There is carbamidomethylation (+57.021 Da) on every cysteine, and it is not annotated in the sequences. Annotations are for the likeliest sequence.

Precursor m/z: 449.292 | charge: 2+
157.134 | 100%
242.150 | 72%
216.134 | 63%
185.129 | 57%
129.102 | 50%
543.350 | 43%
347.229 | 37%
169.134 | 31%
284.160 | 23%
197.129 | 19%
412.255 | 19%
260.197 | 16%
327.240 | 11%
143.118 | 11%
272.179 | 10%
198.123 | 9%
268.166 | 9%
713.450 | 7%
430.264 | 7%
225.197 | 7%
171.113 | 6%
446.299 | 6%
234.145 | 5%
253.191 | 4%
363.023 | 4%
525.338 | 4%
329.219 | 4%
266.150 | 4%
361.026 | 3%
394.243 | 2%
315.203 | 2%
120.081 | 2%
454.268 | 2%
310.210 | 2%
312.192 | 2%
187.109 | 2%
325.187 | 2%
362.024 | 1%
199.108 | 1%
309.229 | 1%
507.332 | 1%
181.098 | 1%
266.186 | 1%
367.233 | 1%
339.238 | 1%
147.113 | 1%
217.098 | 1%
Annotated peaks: 143.118 internal LG-CO, 157.134 a(2), 169.134 internal PV-CO, 171.113 internal LG, 185.129 b(2), 187.109 internal VS, 197.129 internal PV, 198.123 internal SK-H2O, 216.134 internal SK, 242.150 b(3), 260.197 y(2), 266.150 internal PVS-H2O, 268.166 internal GLP, 272.179 y(5)++, 284.160 internal PVS, 310.210 internal LPV, 315.203 internal VSK, 329.219 y(3)-H2O, 347.229 y(3), 367.233 internal GLPV, 412.255 internal PVSK, 446.299 y(4), 525.338 y(5)-H2O, 543.350 y(5), 713.450 y(7)
Putative peptide: ALGLPVSKL
Assignment confidence: 99%
Modifications: none; Chemical formula: C42H76N10O11; Share of listed intensity explained: 83%; Bonds covered: 6 of 8; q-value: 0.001; Observed mass: 896.569 Da

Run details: Sample organism: Arabidopsis thaliana. Recorded for this sample: material: seedlings, 3 days old; strain: Col-0; genotype: pACTIN2::FLAG-eL18y transgenic; extract: anti-FLAG immunoprecipitate; method: in-gel digest, nanoLC-MS/MS Q Exactive. Protein cleavage by trypsin. How were the ions fragmented? By HCD.